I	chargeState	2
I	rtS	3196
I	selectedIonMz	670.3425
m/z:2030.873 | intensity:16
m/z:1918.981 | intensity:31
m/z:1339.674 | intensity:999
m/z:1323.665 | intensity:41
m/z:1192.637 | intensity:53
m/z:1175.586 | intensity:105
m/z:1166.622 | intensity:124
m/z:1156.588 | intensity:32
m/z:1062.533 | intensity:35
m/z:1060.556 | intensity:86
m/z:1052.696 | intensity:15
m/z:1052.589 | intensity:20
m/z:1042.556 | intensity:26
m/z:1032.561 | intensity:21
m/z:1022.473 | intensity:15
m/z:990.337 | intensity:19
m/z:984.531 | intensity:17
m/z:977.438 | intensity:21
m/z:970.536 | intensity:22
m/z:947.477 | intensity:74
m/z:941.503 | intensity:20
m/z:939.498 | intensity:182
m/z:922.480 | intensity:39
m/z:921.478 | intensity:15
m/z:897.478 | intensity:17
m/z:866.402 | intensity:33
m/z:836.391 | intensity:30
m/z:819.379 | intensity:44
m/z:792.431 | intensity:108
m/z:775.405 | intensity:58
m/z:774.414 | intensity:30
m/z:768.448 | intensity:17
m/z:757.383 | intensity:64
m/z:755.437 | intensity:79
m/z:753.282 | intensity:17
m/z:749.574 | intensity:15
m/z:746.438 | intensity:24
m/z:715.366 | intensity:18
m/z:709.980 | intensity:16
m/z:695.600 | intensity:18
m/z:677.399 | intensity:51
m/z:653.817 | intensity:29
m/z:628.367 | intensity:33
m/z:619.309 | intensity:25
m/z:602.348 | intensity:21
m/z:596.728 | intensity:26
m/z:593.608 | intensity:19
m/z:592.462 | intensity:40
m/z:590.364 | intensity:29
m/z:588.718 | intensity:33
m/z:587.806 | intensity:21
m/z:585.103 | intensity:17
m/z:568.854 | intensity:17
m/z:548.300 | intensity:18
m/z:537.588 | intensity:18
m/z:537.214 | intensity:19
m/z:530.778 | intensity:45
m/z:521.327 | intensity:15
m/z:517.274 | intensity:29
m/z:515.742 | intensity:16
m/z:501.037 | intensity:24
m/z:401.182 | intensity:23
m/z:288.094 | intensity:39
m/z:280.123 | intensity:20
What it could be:
1. (ac)-MNIFDRKINF, near certain, 99%
PTMs: acetylation on the N-terminus
Calculated monoisotopic mass: 1338.6754 Da
Intensity explained: 63%
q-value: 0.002
Measured neutral mass: 1338.670 Da
Residues the ladder does not order: none
Matched peaks:
y2 280.123
b2 288.094
b3 401.182
b8^2+ 530.778
b9^2+ 587.806
y5 677.399
y6-H2O 774.414
y6-NH3 775.405
y6 792.431
b6 819.379
y7-H2O 921.478
y7-NH3 922.480
y7 939.498
b7 947.477
a8 1032.561
b8-H2O 1042.556
y8 1052.589
b8 1060.556
b9-H2O 1156.588
y9 1166.622
precursor 1339.674

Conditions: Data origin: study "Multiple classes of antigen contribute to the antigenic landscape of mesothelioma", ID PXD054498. The sample material stems from Homo sapiens. Sample details: material: pleural effusion cells; clinical group: epithelioid malignant pleural mesothelioma; extract: HLA class I peptides (W6/32 immunoprecipitation). The experiment did not involve protease digestion of the sample. Instrument | Bruker Daltonics timsTOF series.